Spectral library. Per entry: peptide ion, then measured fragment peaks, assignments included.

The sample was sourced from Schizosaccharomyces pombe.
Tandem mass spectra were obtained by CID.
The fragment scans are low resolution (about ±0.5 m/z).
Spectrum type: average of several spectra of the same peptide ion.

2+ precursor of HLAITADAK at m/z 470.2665
m=147.1;h=2 = y1+
m=178.2;h=6
m=200.2;h=5
m=201.1;h=3
m=206.1;h=2
m=218.2;h=34 = y2+
m=219.2;h=2
m=223.1;h=16 = a2+
m=226.2;h=3
m=234.1;h=2 = b2-NH3+
m=244.1;h=8 = y5-H2O++
m=251.1;h=54 = b2+
m=252.2;h=4
m=304.2;h=13 = b3-H2O+ or b6++
m=322.2;h=6 = b3+
m=333.2;h=1
m=356.2;h=2
m=404.2;h=2
m=432.9;h=2
m=435.2;h=9 = b4+
m=436.3;h=2 = b4+ 13C
m=437.3;h=1
m=438.3;h=1
m=441.2;h=3
m=442.4;h=2
m=443.5;h=2
m=444.3;h=2
m=446.2;h=2
m=448.3;h=1
m=452.0;h=9
m=453.0;h=3
m=454.5;h=6
m=457.6;h=2
m=459.0;h=5
m=461.1;h=40 = precursor-H2O++
m=461.6;h=12
m=463.4;h=2
m=505.3;h=8 = y5+
m=526.6;h=3
m=527.2;h=1
m=529.5;h=1
m=533.3;h=2
m=536.3;h=3 = b5+
m=543.4;h=2
m=607.4;h=3 = b6+
m=609.4;h=2
m=610.5;h=2
m=618.3;h=16 = y6+
m=619.3;h=3 = y6+ 13C
m=662.1;h=1
m=671.4;h=3 = y7-H2O+
m=677.3;h=1
m=689.3;h=100 = y7+
m=690.3;h=25 = y7+ 13C
m=704.3;h=8 = b7-H2O+
m=705.4;h=2 = b7-H2O+ 13C
m=722.4;h=78 = b7+
m=723.4;h=20 = b7+ 13C
m=775.3;h=2
m=793.2;h=9
m=794.3;h=2
m=802.4;h=22 = y8+
m=803.5;h=7 = y8+ 13C
m=811.5;h=2
Posterior probability: 99%

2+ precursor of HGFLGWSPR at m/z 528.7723
m=175.2;h=5 = y1+
m=178.1;h=3
m=195.1;h=21 = b2+
m=270.2;h=9
m=271.0;h=3
m=272.2;h=5 = y2+
m=324.2;h=31 = b3-H2O+
m=325.2;h=5
m=342.1;h=16 = b3+
m=353.1;h=4
m=359.3;h=9 = y3+
m=382.3;h=7
m=427.5;h=4
m=435.1;h=3
m=438.5;h=4
m=451.2;h=3
m=455.2;h=20 = b4+
m=456.3;h=7 = b4+ 13C
m=460.2;h=3 = y8++
m=471.6;h=4
m=480.3;h=4
m=484.3;h=4 = a5+
m=485.9;h=11
m=490.3;h=6
m=491.9;h=4
m=493.3;h=9
m=494.3;h=4
m=499.2;h=3
m=501.3;h=9
m=506.5;h=6
m=507.0;h=5
m=507.9;h=9
m=509.6;h=5
m=510.4;h=16
m=511.4;h=42
m=512.3;h=21
m=513.5;h=8
m=514.4;h=3
m=516.4;h=5
m=517.4;h=4
m=519.6;h=100 = precursor-H2O++
m=520.4;h=54
m=545.4;h=7 = y4+
m=602.2;h=38 = y5+
m=603.4;h=11
m=624.2;h=4
m=650.8;h=3
m=670.5;h=5
m=676.3;h=3
m=680.4;h=3 = b6-H2O+
m=682.9;h=5
m=686.4;h=4
m=698.3;h=10 = b6+
m=699.4;h=5 = b6+ 13C
m=710.5;h=3
m=714.8;h=3
m=715.5;h=44 = y6+
m=716.4;h=12 = y6+ 13C
m=730.5;h=3
m=785.5;h=4 = b7+
m=862.3;h=44 = y7+
m=863.5;h=18
m=919.5;h=38 = y8+
m=920.5;h=19 = y8+ 13C
Posterior probability: 99%

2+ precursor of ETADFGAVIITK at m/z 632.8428
m=248.2;h=9 = y2+
m=353.2;h=4
m=361.2;h=22 = y3+
m=399.1;h=27 = b4-H2O+
m=463.2;h=5
m=474.4;h=34 = y4+
m=515.4;h=5
m=517.5;h=4
m=518.1;h=13 = y10++
m=524.0;h=11
m=524.9;h=3
m=546.2;h=27 = b5-H2O+
m=562.2;h=5
m=564.3;h=15 = b5+
m=565.3;h=4 = b5+ 13C
m=573.4;h=29 = y5+
m=575.7;h=5
m=585.1;h=3
m=591.4;h=4
m=592.4;h=4
m=596.4;h=6
m=597.7;h=6
m=601.8;h=6
m=603.2;h=15 = b6-H2O+
m=605.8;h=9
m=606.6;h=5
m=611.0;h=5
m=611.4;h=4
m=614.6;h=21
m=615.4;h=11
m=620.0;h=6
m=621.3;h=6 = b6+
m=623.1;h=18
m=623.8;h=39 = precursor-H2O++
m=624.4;h=5
m=644.5;h=9 = y6+
m=655.0;h=17
m=656.3;h=5
m=674.3;h=30 = b7-H2O+
m=684.5;h=3 = y7-NH3+
m=701.4;h=100 = y7+
m=704.4;h=4
m=722.3;h=5
m=740.5;h=20
m=741.5;h=6
m=755.4;h=4
m=761.2;h=4
m=773.3;h=30 = b8-H2O+
m=791.3;h=8 = b8+
m=792.5;h=5
m=793.4;h=6
m=817.6;h=8
m=818.4;h=3
m=834.7;h=4
m=837.4;h=4
m=848.5;h=25 = y8+
m=862.5;h=4
m=886.4;h=24 = b9-H2O+
m=904.4;h=6 = b9+
m=963.5;h=10 = y9+
m=999.4;h=16
m=1017.5;h=4 = b10+
m=1034.5;h=12 = y10+
m=1100.4;h=8
Posterior probability: 99%